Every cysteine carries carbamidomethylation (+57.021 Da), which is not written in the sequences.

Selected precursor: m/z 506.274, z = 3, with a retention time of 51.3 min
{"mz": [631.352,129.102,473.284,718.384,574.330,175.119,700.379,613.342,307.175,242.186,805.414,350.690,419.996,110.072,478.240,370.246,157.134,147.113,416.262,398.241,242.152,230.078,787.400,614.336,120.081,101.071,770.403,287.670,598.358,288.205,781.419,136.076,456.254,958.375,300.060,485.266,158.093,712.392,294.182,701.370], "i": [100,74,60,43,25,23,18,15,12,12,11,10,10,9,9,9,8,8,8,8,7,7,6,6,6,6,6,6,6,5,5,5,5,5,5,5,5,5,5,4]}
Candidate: LKQLDNSSGTGQLR
P(correct): 98%
Explained intensity: 70% | From protein: Probable electron transfer flavoprotein-ubiquinone oxidoreductase, mitochondrial (CIR2, Q08822) | Taxon: Saccharomyces cerevisiae
Fragment matches: Imm-Q 101.071, y1-NH3 158.093, y1 175.119, internal DN 230.078, internal QL 242.152, b2 242.186, y5++ 287.670, y2 288.205, y6-H2O++ 307.175, y7-H2O++ 350.690, b3 370.246, y3 416.262, y4-NH3 456.254, y4 473.284, y5 574.330, b5 598.358, y6-H2O 613.342, y6 631.352, y7-H2O 700.379, b6 712.392, y7 718.384, b7-H2O 781.419, y8-H2O 787.400, y8 805.414

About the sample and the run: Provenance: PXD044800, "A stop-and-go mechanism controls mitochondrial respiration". The origin of the sample is Saccharomyces cerevisiae. The study asks how assembly of respiratory complex IV and ATP synthase (complex V) is coordinated in yeast mitochondria, identifying the protein Mra1 as a brake on complex IV assembly. Mitochondria from wild-type and knockout yeast were analysed by complexome profiling (blue-native gel slices) and by differential label-free proteomics of triplicate mitochondrial preparations. Recorded for this sample: material: mitochondria. The digesting enzyme was trypsin. Source instrument: Orbitrap Exploris 480.